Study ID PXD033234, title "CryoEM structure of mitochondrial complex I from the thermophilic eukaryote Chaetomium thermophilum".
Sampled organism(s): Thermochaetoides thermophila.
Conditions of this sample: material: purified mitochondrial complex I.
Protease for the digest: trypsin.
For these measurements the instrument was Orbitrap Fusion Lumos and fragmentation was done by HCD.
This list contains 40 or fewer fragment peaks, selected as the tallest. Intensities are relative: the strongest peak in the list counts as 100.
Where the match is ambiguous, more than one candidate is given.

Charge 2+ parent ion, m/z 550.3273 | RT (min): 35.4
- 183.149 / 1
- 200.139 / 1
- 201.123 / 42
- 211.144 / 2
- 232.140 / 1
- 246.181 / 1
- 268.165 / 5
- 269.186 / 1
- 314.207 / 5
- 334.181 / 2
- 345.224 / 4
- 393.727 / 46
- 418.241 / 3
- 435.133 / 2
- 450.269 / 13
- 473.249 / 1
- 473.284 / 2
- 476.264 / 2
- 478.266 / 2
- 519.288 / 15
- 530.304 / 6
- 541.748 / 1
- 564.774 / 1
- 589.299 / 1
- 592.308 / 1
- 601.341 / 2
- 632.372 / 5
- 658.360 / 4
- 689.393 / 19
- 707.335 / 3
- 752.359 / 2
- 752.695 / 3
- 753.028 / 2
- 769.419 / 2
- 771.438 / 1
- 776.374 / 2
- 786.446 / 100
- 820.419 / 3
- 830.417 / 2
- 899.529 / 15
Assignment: TVLPGITATAR
Match probability: 0.99
PTMs: none; Formula: C48H86N14O15; Monoisotopic mass: 1098.6397 Da; Precursor mass error: +0.3 ppm; Intensity explained: 83%; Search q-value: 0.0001; From protein: Hypercellular protein hypA-like protein (CTHT_0028180, G0S7H7)
Labelled peaks: y4 at 418.241, y5 at 519.288, y6 at 632.372, y7 at 689.393, y8 at 786.446, y8 2+ at 393.727, y9 at 899.529, y9 2+ at 450.269, b2 at 201.123, b3 at 314.207, y8-NH3 at 769.419, internal-LP-CO at 183.149, internal-LP at 211.144, internal-LPG at 268.165
Looks chimeric with: GKWTPPYIDNPAYK, 3+, precursor 550.62. Ions: b4 at 473.249, y4 at 478.266, y5 at 592.308, y6 at 707.335, y7 at 820.419, b7 at 830.417